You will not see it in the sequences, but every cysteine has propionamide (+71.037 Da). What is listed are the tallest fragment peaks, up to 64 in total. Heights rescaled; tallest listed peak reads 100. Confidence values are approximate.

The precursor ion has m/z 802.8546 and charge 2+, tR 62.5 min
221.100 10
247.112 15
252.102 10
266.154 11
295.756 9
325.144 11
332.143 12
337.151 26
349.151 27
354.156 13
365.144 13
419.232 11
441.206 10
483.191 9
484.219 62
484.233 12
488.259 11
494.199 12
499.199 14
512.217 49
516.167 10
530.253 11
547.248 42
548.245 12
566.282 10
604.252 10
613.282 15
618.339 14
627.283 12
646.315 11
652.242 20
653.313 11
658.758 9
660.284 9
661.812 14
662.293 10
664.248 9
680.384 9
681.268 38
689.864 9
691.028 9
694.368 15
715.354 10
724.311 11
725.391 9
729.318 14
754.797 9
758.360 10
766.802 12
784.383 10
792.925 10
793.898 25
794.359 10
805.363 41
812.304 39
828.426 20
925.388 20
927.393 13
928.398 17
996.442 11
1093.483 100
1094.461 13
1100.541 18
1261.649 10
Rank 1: FSGGYPALMDCMNK
Posterior probability: 99%
Mods: only the fixed ones | Formula: C69H105N17O21S3 | Mass error: +7.1 ppm | Explained intensity: 41% | Backbone bonds with an ion: 7 of 13 | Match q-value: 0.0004 | Taxon: Homo sapiens | Observed mass: 1603.695 Da
Explained peaks:
221.100 10 n/a
247.112 15 n/a
252.102 10 n/a
266.154 11 n/a
295.756 9 n/a
325.144 11 n/a
332.143 12 n/a
337.151 26 n/a
349.151 27 b4
354.156 13 n/a
365.144 13 int SGGY
419.232 11 n/a
441.206 10 n/a
483.191 9 n/a
484.219 62 a5
484.233 12 n/a
488.259 11 n/a
494.199 12 b5-H2O
499.199 14 n/a
512.217 49 b5
516.167 10 n/a
530.253 11 n/a
547.248 42 y9^2
548.245 12 n/a
566.282 10 n/a
604.252 10 n/a
613.282 15 n/a
618.339 14 n/a
627.283 12 n/a
646.315 11 n/a
652.242 20 n/a
653.313 11 n/a
658.758 9 n/a
660.284 9 n/a
661.812 14 n/a
662.293 10 b7-H2O
664.248 9 y5-NH3
680.384 9 n/a
681.268 38 y5
689.864 9 n/a
691.028 9 n/a
694.368 15 n/a
715.354 10 n/a
724.311 11 n/a
725.391 9 n/a
729.318 14 y13^2
754.797 9 n/a
758.360 10 n/a
766.802 12 n/a
784.383 10 n/a
792.925 10 n/a
793.898 25 n/a
794.359 10 n/a
805.363 41 n/a
812.304 39 y6
828.426 20 n/a
925.388 20 y7
927.393 13 n/a
928.398 17 n/a
996.442 11 y8
1093.483 100 y9
1094.461 13 n/a
1100.541 18 n/a
1261.649 10 n/a

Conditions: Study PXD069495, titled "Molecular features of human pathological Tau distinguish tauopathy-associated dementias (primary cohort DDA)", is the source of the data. The biological material was derived from Homo sapiens. Sample details: material: cerebral cortex; clinical group: chronic traumatic encephalopathy; extract: sarkosyl-insoluble fraction. The digest was prepared with trypsin. Spectra from timsTOF Pro.